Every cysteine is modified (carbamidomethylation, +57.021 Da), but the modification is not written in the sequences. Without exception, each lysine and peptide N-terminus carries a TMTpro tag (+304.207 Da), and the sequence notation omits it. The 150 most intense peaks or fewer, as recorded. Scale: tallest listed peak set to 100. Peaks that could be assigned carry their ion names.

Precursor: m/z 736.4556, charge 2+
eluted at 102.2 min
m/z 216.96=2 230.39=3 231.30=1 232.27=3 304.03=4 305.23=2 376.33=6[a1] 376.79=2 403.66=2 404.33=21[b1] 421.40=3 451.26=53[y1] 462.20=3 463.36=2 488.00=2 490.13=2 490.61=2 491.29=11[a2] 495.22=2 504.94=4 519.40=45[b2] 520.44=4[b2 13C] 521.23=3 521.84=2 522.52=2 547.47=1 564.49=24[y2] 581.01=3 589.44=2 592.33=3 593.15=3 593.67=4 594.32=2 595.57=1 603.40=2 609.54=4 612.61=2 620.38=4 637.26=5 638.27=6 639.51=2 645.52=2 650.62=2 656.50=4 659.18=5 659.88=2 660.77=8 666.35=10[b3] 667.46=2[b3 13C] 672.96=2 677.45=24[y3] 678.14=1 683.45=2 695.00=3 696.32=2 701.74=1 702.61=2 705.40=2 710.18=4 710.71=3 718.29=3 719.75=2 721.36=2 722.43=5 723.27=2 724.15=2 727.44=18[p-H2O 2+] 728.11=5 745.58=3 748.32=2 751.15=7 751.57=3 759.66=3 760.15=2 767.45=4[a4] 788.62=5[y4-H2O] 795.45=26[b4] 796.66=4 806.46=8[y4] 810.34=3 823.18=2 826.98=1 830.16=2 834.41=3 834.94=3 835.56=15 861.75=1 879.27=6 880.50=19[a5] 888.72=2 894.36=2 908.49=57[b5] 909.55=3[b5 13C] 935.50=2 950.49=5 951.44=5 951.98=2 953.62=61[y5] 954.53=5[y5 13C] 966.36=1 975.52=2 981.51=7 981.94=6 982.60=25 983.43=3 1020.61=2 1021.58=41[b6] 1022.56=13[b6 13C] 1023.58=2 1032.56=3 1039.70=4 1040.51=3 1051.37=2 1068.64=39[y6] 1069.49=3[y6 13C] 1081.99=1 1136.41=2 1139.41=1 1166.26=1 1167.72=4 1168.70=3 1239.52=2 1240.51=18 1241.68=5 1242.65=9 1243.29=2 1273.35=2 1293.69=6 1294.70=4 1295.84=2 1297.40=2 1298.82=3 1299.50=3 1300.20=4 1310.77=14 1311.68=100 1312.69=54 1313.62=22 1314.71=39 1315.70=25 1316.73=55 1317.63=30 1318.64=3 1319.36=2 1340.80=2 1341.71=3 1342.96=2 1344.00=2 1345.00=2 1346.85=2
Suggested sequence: VDFELIK
Match confidence: 0.99
Molecular formula: C57[13C]14H116N10[15N]4O18; Theoretical neutral mass: 1470.8943 Da; Intensity explained: 41%; Protein: T-complex protein 1 subunit epsilon (Cct5, P80316); Position in protein: 204-210

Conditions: Derived from Mus musculus. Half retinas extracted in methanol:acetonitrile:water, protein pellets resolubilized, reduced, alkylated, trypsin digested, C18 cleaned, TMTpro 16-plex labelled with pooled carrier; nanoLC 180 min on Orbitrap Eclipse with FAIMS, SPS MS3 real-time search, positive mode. Recorded for this sample: material: retina; mixed conditions: nine mouse strains at 4, 12 and 18 months, both sexes, plus pooled carrier channel. Digestion protease: trypsin. These are CID spectra acquired on Orbitrap Eclipse. MS2 resolution: low (0.5 m/z tolerance).